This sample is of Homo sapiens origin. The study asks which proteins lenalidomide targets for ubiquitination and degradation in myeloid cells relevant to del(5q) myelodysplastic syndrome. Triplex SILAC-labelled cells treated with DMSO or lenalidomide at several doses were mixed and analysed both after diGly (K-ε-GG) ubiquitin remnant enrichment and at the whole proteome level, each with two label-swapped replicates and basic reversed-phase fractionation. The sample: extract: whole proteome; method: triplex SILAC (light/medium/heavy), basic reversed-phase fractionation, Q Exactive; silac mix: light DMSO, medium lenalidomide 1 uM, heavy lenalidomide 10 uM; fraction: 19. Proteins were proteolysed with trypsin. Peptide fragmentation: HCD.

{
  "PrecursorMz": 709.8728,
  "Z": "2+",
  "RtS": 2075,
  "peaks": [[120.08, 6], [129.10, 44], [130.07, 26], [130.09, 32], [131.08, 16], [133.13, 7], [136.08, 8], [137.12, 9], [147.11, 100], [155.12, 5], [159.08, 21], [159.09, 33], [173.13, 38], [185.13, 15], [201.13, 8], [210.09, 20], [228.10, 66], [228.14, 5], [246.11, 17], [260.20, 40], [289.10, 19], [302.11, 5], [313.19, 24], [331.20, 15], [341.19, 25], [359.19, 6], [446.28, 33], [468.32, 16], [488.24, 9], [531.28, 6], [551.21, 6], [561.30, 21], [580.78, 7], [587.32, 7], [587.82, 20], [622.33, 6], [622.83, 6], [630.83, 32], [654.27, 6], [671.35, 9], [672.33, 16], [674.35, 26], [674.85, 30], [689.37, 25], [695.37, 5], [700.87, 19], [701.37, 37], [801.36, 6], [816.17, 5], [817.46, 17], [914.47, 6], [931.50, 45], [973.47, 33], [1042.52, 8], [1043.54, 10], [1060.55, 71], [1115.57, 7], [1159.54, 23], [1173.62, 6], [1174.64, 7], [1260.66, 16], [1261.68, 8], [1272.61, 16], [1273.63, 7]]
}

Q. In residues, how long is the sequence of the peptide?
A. 12 amino acid residues.

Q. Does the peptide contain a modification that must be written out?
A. No modifications to list.

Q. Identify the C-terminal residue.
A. That is lysine (K).

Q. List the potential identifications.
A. ASSIENKQDWIK (99%)

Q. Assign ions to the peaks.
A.
147.11	y1
260.20	y2
446.28	y3
561.30	y4
689.37	y5
817.46	y6
931.50	y7
1060.55	y8
1173.62	y9
587.32	y9 2+
1260.66	y10
630.83	y10 2+
674.35	y11 2+
159.08	b2
246.11	b3
359.19	b4
488.24	b5
973.47	b9
1159.54	b10
1272.61	b11
129.10	y1-H2O
130.09	y1-NH3
671.35	y5-H2O
672.33	y5-NH3
914.47	y7-NH3
1043.54	y8-NH3
622.33	y10-NH3 2+
228.10	b3-H2O
341.19	b4-H2O
131.08	a2
331.20	a4
700.87	parent-H2O 2+
701.37	parent-NH3 2+
173.13	SI-CO internal
201.13	SI internal
302.11	DW internal
159.09	immonium W
622.83	y10-NH3 2+ 13C
674.85	y11 2+ 13C

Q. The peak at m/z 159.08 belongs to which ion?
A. Peak at m/z 159.08, assigned b2: the first 2 residues (AS), charge 1+.